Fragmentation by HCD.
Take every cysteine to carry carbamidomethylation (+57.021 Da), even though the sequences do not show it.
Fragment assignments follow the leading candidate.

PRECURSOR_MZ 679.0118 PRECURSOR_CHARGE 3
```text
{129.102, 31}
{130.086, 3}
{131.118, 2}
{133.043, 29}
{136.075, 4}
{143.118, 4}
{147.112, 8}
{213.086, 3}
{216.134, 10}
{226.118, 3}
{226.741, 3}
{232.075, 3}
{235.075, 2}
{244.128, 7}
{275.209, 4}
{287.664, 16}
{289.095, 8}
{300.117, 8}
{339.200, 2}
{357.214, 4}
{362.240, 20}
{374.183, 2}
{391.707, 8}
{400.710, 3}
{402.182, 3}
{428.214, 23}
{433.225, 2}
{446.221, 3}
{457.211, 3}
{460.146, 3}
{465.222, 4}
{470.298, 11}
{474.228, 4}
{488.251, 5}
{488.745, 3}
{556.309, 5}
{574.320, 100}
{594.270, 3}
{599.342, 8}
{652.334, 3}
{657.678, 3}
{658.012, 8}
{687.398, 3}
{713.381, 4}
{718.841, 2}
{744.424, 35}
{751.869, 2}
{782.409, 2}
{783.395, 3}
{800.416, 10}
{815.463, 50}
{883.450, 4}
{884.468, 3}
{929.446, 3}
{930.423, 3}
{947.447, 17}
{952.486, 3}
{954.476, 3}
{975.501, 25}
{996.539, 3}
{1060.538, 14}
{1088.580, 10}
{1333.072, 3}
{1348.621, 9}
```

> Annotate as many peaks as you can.
129.102 -> y_1-H2O, 130.086 -> y_1-NH3, 133.043 -> Imm-C(cam), 147.112 -> y_1, 213.086 -> internal-PD, 216.134 -> a_2, 226.118 -> b_2-H2O, 232.075 -> internal-CA, 235.075 -> internal-SM[Oxidation], 244.128 -> b_2, 275.209 -> y_2, 287.664 -> y_5²⁺, 289.095 -> internal-CAG, 300.117 -> internal-PDS, 339.200 -> b_3-H2O, 357.214 -> b_3, 362.240 -> y_3, 391.707 -> b_7-H2O²⁺, 400.710 -> b_7²⁺, 402.182 -> internal-LCAG, 428.214 -> internal-PDSK, 465.222 -> b_8-H2O²⁺, 470.298 -> b_4, 474.228 -> b_8²⁺, 488.251 -> y_9²⁺, 556.309 -> y_5-H2O, 574.320 -> y_5, 599.342 -> b_5, 657.678 -> prec-CH4SO³⁺, 687.398 -> y_6, 713.381 -> b_6, 718.841 -> y_13²⁺, 744.424 -> y_7, 782.409 -> b_7-H2O, 783.395 -> b_7-NH3, 800.416 -> b_7, 815.463 -> y_8, 883.450 -> b_8-CH4SO, 929.446 -> b_8-H2O, 930.423 -> b_8-NH3, 947.447 -> b_8, 975.501 -> y_9, 996.539 -> b_9-CH4SO, 1060.538 -> b_9, 1088.580 -> y_10, 1348.621 -> b_12

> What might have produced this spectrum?
KDLLENSM[Oxidation]LCAGIPDSKK (prob. 99%)